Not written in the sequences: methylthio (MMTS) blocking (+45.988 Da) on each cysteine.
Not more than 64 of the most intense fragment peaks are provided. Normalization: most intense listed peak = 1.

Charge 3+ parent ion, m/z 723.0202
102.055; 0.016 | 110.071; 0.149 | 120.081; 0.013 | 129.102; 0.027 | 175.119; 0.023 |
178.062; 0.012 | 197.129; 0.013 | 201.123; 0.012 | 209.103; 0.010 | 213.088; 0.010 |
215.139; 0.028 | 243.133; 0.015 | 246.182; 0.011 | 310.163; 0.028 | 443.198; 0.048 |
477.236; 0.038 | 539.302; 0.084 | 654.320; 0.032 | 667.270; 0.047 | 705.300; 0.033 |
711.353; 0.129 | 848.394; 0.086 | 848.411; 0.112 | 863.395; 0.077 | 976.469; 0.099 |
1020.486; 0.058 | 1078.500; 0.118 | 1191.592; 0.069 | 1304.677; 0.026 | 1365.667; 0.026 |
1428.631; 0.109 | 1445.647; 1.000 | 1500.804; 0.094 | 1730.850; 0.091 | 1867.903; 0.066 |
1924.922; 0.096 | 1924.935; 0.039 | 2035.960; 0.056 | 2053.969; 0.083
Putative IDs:
1) IEGHDDPVLITEHGDLGHGR: 50%
2) IEGHDDPVLITEHGDIGHGR: 50%
The sequence fits with Ile and with Leu.
Labelled peaks (top candidate):
mz,ion
175.12,y1+
539.30,y5+
654.32,y6+
711.35,y7+
848.41,y8+
1078.50,y10+
1191.59,y11+
1304.68,y12+
1500.80,y14+
1730.85,y16+
1867.90,y17+
1924.92,y18+
2053.97,y19+
243.13,b2+
667.27,b6+
863.40,b8+
976.47,b9+
2035.96,y19-H2O+
215.14,a2+
197.13,int. PV
213.09,int. DP
102.06,E immonium
110.07,H immonium

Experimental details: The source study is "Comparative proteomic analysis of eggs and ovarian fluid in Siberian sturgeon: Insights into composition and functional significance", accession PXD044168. Taxon: Acipenser baerii. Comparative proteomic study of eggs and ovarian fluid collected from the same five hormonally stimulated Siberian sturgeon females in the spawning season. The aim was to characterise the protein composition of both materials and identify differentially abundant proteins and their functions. Enzyme used for proteolysis: trypsin. Acquisition instrument: Orbitrap Exploris 480.